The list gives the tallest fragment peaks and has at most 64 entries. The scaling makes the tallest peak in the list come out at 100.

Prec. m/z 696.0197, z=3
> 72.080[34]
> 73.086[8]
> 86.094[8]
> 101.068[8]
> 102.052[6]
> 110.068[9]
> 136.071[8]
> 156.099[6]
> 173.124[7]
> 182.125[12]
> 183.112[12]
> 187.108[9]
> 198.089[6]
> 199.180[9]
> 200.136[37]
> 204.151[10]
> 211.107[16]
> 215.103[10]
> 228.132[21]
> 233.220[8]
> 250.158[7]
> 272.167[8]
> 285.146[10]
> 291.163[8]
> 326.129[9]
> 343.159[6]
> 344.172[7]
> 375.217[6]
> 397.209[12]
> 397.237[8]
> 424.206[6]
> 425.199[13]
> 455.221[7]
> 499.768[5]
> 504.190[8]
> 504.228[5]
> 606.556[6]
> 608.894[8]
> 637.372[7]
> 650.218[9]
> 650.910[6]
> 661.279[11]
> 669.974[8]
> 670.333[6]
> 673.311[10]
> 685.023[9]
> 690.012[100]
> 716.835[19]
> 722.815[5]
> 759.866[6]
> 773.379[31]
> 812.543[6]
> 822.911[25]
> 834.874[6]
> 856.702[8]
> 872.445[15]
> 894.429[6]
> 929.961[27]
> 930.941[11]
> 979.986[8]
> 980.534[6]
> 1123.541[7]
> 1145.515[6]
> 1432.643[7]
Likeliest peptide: QVDVVISTVGAQQFTDQTK and a sodium ion in place of a proton (+21.982 Da), position not fixed by the fragments (tentative, 40%)
Marked peaks:
- y10, 1145.515
- y12^2 +TV, 673.311
- y13 +S, 1432.643
- y13^2, 716.835
- y14^2 +I, 773.379
- y15^2 +V, 822.911
- y16^2 +V, 872.445
- y17^2 +D, 929.961
- b2 +QV, 228.132
- b3 +D, 343.159
- b2-NH3, 211.107
- b3-NH3, 326.129
- b4-NH3, 425.199
- b10-H2O, 980.534
- a2, 200.136
- prec-H2O^3, 690.012
- int VD-CO, 187.108
- int VD, 215.103
- imm(V), 72.080
- imm(L/I), 86.094

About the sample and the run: This sample is of Morus alba origin. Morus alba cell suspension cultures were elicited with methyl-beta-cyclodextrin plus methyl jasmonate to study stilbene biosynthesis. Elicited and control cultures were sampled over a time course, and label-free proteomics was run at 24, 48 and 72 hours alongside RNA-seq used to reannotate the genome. The sample: material: suspension culture cells; extract: total protein, phenol extraction, tryptic digest. The enzyme used for digestion was trypsin. Mass spectrometer 6550 iFunnel Q-TOF LC/MS, fragmentation CID.